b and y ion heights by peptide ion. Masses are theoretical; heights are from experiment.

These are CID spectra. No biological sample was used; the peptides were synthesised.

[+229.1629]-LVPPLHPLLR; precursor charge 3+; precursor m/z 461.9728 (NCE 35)
(175.119, 20) [y1+]
(249.674, 30) [y4++]
(318.203, 210) [y5++]
(343.254, 10) [b1+]
(401.287, 20) [y3+]
(442.323, 220) [b2+]
(443.789, 400) [b6++]
(471.798, 40) [y8++]
(498.340, 999) [y4+]
(539.375, 10) [b3+]
(548.858, 20) [b8++]
(605.400, 30) [b9++]
(635.399, 120) [y5+]
(636.428, 40) [b4+]
(748.483, 50) [y6+]
(749.512, 509) [b5+]
(845.536, 10) [y7+]

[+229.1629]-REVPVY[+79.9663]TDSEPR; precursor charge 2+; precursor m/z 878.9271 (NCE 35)
(272.172, 699) [y2+]
(386.271, 300) [b1+]
(401.214, 30) [y3+]
(488.246, 909) [y4+]
(515.314, 400) [b2+]
(572.240, 10) [y9++]
(603.273, 60) [y5+]
(614.382, 919) [b3+]
(635.308, 50) [b8++]
(686.295, 30) [y11++]
(704.321, 80) [y6+]
(743.345, 40) [b10++]
(791.871, 70) [b11++]
(810.503, 160) [b5+]
(947.351, 60) [y7+]
(1046.419, 100) [y8+]
(1053.533, 50) [b6+]
(1143.472, 999) [y9+]
(1154.581, 40) [b7+]
(1242.540, 230) [y10+]
(1269.608, 979) [b8+]
(1356.640, 30) [b9+]
(1371.583, 50) [y11+]
(1485.682, 450) [b10+]
(1582.735, 20) [b11+]

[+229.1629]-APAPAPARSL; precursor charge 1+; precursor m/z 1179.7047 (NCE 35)
(375.235, 10) [y3+]
(398.260, 70) [b2+]
(469.297, 559) [b3+]
(543.325, 180) [y5+]
(566.350, 80) [b4+]
(614.362, 30) [y6+]
(637.387, 999) [b5+]
(711.415, 430) [y7+]
(734.440, 20) [b6+]
(782.452, 50) [y8+]
(805.477, 250) [b7+]
(879.505, 839) [y9+]
(961.578, 829) [b8+]
(1048.610, 440) [b9+]

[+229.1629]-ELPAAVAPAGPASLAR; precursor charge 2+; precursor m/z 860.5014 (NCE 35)
(359.240, 290) [y3+]
(472.297, 350) [b2+]
(569.350, 30) [b3+]
(614.362, 20) [y6+]
(640.387, 90) [b4+]
(671.383, 40) [y7+]
(711.424, 190) [b5+]
(742.421, 20) [y8+]
(810.492, 270) [b6+]
(839.473, 370) [y9+]
(881.529, 220) [b7+]
(910.510, 320) [y10+]
(1009.579, 170) [y11+]
(1049.619, 30) [b9+]
(1080.616, 100) [y12+]
(1106.641, 30) [b10+]
(1151.653, 50) [y13+]
(1248.706, 999) [y14+]
(1274.731, 10) [b12+]
(1361.790, 160) [y15+]
(1545.884, 30) [b15+]

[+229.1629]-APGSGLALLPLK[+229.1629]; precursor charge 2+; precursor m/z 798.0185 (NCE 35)
(301.207, 160) [b1+]
(376.276, 170) [y1+]
(455.282, 20) [b3+]
(489.360, 20) [y2+]
(542.314, 20) [b4+]
(586.413, 999) [y3+]
(599.335, 50) [b5+]
(647.918, 200) [y11++]
(699.497, 270) [y4+]
(712.419, 110) [b6+]
(783.456, 180) [b7+]
(812.581, 120) [y5+]
(883.618, 120) [y6+]
(896.540, 310) [b8+]
(996.702, 30) [y7+]
(1009.624, 480) [b9+]
(1053.723, 50) [y8+]
(1140.755, 20) [y9+]
(1197.777, 20) [y10+]
(1219.761, 70) [b11+]
(1294.830, 360) [y11+]

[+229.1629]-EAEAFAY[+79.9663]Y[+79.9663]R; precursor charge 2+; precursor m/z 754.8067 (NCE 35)
(359.213, 599) [b1+]
(366.611, 10) [y4++]
(418.149, 100) [y2+]
(430.250, 330) [b2+]
(440.146, 10) [y5++]
(475.664, 90) [y6++]
(540.185, 20) [y7++]
(559.292, 999) [b3+]
(575.704, 100) [y8++]
(630.330, 679) [b4+]
(661.178, 160) [y3+]
(732.215, 649) [y4+]
(777.398, 480) [b5+]
(848.435, 370) [b6+]
(879.284, 500) [y5+]
(950.321, 789) [y6+]
(1079.364, 80) [y7+]
(1091.465, 190) [b7+]
(1150.401, 559) [y8+]
(1334.495, 150) [b8+]

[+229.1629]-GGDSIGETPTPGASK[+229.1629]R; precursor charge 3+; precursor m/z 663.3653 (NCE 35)
(287.192, 30) [b1+]
(310.208, 10) [y3++]
(344.213, 30) [b2+]
(345.727, 20) [y4++]
(374.237, 30) [y5++]
(422.764, 400) [y6++]
(459.240, 639) [b3+]
(473.288, 90) [y7++]
(521.814, 280) [y8++]
(532.377, 20) [y2+]
(546.272, 230) [b4+]
(572.338, 769) [y9++]
(619.409, 30) [y3+]
(636.859, 40) [y10++]
(665.370, 30) [y11++]
(690.446, 40) [y4+]
(716.378, 210) [b6+]
(721.912, 70) [y12++]
(747.467, 70) [y5+]
(765.428, 999) [y13++]
(822.941, 20) [y14++]
(844.520, 430) [y6+]
(845.420, 949) [b7+]
(851.452, 40) [y15++]
(907.488, 350) [b15++]
(945.568, 70) [y7+]
(946.468, 310) [b8+]
(1042.621, 260) [y8+]
(1043.521, 130) [b9+]
(1143.668, 40) [y9+]
(1144.568, 90) [b10+]
(1329.732, 30) [y11+]

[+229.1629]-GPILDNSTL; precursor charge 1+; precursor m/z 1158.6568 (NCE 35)
(384.244, 10) [b2+]
(497.328, 190) [b3+]
(610.413, 220) [b4+]
(725.440, 999) [b5+]
(839.482, 250) [b6+]
(872.472, 60) [y8+]
(926.514, 250) [b7+]
(1027.562, 230) [b8+]

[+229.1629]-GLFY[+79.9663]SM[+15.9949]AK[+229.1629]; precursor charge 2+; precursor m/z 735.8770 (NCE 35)
(287.192, 549) [b1+]
(376.276, 999) [y1+]
(400.276, 989) [b2+]
(447.313, 629) [y2+]
(536.243, 10) [y6++]
(547.344, 679) [b3+]
(592.785, 30) [y7++]
(594.348, 130) [y3+]
(681.380, 470) [y4+]
(790.374, 470) [b4+]
(877.406, 290) [b5+]
(924.410, 519) [y5+]
(1024.441, 270) [b6+]
(1071.478, 839) [y6+]
(1095.478, 549) [b7+]
(1184.562, 330) [y7+]

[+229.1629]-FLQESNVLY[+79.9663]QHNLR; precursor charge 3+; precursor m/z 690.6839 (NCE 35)
(201.627, 10) [y3++]
(270.156, 30) [y4++]
(288.203, 50) [y2+]
(377.239, 130) [b1+]
(402.246, 220) [y3+]
(455.700, 160) [y6++]
(490.323, 370) [b2+]
(512.242, 460) [y7++]
(539.305, 430) [y4+]
(561.776, 370) [y8++]
(618.381, 440) [b3+]
(662.314, 669) [y10++]
(667.363, 460) [y5+]
(726.835, 60) [y11++]
(747.424, 390) [b4+]
(790.865, 20) [y12++]
(834.456, 260) [b5+]
(847.406, 50) [y13++]
(891.924, 360) [b12++]
(910.393, 999) [y6+]
(948.499, 899) [b6+]
(1023.477, 849) [y7+]
(1047.567, 460) [b7+]
(1122.546, 90) [y8+]
(1160.651, 120) [b8+]
(1236.589, 20) [y9+]
(1323.620, 20) [y10+]
(1403.681, 20) [b9+]
(1531.740, 20) [b10+]

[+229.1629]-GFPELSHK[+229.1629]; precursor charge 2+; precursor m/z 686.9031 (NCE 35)
(287.192, 220) [b1+]
(357.229, 20) [y4++]
(376.276, 350) [y1+]
(434.260, 509) [b2+]
(470.277, 90) [y6++]
(513.335, 250) [y2+]
(531.313, 20) [b3+]
(543.811, 60) [y7++]
(600.367, 310) [y3+]
(660.355, 350) [b4+]
(713.451, 280) [y4+]
(773.440, 190) [b5+]
(842.493, 100) [y5+]
(860.472, 190) [b6+]
(939.546, 999) [y6+]
(997.530, 160) [b7+]
(1086.615, 70) [y7+]